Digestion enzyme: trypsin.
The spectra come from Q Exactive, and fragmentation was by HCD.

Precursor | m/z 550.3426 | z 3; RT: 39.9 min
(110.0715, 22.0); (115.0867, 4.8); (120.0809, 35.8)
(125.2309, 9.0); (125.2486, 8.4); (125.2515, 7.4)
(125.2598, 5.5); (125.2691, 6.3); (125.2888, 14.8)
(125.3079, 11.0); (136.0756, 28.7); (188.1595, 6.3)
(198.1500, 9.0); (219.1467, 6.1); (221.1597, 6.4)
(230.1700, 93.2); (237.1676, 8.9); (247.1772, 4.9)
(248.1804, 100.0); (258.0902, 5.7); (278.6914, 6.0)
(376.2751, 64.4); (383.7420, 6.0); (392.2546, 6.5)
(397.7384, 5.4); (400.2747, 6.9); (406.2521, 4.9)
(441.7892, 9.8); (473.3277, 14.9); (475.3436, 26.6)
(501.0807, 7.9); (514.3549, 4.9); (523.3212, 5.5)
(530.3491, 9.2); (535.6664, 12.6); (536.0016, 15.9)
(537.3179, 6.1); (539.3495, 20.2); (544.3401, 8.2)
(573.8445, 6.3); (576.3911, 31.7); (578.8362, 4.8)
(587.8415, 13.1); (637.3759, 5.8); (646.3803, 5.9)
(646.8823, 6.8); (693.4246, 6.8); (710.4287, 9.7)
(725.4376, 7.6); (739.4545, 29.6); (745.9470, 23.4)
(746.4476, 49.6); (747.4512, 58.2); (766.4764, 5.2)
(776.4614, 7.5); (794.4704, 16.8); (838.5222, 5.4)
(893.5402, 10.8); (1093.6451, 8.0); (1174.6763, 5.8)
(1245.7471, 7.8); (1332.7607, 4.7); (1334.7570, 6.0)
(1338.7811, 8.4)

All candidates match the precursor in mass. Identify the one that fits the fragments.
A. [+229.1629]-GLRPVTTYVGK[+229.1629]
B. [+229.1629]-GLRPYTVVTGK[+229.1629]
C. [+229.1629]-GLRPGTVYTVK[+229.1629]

C: [+229.1629]-GLRPGTVYTVK[+229.1629].

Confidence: very high
Fragment ions: 136.0756 -> immonium Y; 230.1700 -> intact tag; 278.6914 -> b3(2+); 376.2751 -> y1; 397.7384 -> b6-17(2+); 400.2747 -> b2; 406.2521 -> b6(2+); 475.3436 -> y2; 537.3179 -> b8(2+); 539.3495 -> b3-17; 544.3401 -> parent-18(3+); 576.3911 -> y3; 578.8362 -> b9-18(2+); 587.8415 -> b9(2+); 637.3759 -> b10(2+); 693.4246 -> b5-17; 739.4545 -> y4; 794.4704 -> b6-17; 838.5222 -> y5; 893.5402 -> b7-17; 1093.6451 -> y8; 1174.6763 -> b9